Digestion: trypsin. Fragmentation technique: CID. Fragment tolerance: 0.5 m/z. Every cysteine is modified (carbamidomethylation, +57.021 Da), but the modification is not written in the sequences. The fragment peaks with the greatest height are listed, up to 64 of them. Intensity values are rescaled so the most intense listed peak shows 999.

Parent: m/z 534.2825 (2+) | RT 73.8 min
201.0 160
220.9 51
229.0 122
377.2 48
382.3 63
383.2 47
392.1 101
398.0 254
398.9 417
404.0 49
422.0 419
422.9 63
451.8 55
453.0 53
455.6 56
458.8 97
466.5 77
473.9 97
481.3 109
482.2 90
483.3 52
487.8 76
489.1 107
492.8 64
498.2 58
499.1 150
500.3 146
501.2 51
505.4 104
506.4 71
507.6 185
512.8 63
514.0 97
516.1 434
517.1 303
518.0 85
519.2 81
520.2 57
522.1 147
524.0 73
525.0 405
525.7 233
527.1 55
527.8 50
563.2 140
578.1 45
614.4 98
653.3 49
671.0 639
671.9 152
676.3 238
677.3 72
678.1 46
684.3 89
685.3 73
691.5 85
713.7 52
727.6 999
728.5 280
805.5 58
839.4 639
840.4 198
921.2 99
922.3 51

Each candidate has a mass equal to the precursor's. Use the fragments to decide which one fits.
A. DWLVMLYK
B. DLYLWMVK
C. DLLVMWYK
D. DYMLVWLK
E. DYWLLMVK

DLYLWMVK, choice B. b and y ions with a match: 4 for A, 9 for B, 3 for C, 1 for D and 4 for E.

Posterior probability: 0.99
Annotated peaks: a2 201.0, b2 229.0, y3 377.2, b3 392.1, p-18(2+) 525.0, y4 563.2, y5 676.3, y5 isotope 677.3, y6 839.4, y6 isotope 840.4